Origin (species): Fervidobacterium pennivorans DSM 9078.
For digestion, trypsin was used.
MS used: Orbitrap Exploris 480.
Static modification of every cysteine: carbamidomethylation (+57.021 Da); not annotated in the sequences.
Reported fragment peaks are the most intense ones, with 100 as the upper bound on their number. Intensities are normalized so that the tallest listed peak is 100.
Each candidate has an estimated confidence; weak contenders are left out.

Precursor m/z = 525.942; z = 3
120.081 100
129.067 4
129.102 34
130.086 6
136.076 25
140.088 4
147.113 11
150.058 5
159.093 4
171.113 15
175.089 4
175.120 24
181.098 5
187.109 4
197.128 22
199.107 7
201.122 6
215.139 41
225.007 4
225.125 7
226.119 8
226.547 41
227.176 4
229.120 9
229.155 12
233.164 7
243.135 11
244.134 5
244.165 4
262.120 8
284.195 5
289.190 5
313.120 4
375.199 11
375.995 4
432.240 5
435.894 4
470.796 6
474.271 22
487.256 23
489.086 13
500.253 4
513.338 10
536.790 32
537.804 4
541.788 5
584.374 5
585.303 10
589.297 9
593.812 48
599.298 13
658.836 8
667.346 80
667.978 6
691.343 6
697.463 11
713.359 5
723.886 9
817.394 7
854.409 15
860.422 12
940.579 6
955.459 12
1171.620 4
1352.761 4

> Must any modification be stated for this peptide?
No.

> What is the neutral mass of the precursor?
(m/z − 1.00728) × 3 = 1574.804 Da.

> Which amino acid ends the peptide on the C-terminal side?
Arginine, symbol R.

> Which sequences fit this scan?
ELFNVRVEDVAER
Probability: 0.99
Other candidates: -

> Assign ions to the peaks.
m/z 120.081: immonium F
m/z 171.113: internal VA
m/z 175.120: y1
m/z 215.139: a2
m/z 225.125: b2-H2O
m/z 229.120: y4-NH3++
m/z 243.135: b2
m/z 262.120: internal FN
m/z 375.199: y3
m/z 474.271: y4
m/z 487.256: y8++
m/z 536.790: y9++
m/z 585.303: b5-H2O
m/z 589.297: y5
m/z 593.812: y10++
m/z 658.836: y11-NH3++
m/z 667.346: y11++
m/z 723.886: y12++
m/z 817.394: y7

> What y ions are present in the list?
y1, y3, y4, y5, y7, y8, y9, y10, y11 and y12.

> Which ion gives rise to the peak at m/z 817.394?
Identity of m/z 817.394: y7 - the last 7 residues (VEDVAER), charge 1+.